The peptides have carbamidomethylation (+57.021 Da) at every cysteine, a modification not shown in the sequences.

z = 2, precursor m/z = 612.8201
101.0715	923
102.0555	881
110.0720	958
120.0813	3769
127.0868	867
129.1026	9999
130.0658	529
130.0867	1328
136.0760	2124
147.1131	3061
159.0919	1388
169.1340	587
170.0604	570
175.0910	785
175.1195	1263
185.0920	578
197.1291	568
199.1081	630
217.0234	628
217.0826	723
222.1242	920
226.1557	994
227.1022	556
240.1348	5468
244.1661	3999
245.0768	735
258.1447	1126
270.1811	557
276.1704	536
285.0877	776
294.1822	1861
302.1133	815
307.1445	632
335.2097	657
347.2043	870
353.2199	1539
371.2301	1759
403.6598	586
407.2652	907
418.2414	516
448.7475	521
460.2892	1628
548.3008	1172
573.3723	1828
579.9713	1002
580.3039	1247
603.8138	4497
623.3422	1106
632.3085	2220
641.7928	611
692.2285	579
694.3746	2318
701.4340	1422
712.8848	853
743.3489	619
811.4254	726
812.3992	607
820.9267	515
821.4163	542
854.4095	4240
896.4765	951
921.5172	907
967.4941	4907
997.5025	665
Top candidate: EKLCASELFK (prob. 99%)
PTMs: only the fixed ones; Precursor mass error: +3.0 ppm; Cleavages seen: 8 of 9; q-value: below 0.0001; Species: Mus musculus; Residues whose order the peaks leave open: S6-E7
Peak annotations: 102.06 [a1], 120.08 [F immonium], 129.10 [y1-H2O], 130.09 [y1-NH3], 147.11 [y1], 217.08 [int(SE)], 240.13 [b2-H2O], 258.14 [b2], 276.17 [y2-H2O], 294.18 [y2], 353.22 [b3-H2O], 371.23 [b3], 407.27 [y3], 548.30 [y9++], 603.81 [precursor-H2O++], 623.34 [y5], 694.37 [y6], 854.41 [y7], 967.49 [y8]
Looks chimeric with: FSCHCPQGYQLLATR/3 at m/z 613.29, with 175.12 [y1], 347.20 [y3], 460.29 [y4], 573.37 [y5], 692.23 [b5], 701.43 [y6], 921.52 [y8]

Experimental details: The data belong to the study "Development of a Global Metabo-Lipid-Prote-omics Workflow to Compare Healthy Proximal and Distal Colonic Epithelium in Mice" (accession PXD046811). Organism: Mus musculus. Experimental condition: genotype: wild type; health: healthy. Proteolysis was carried out with trypsin. Run on Q Exactive HF-X, fragmented with HCD.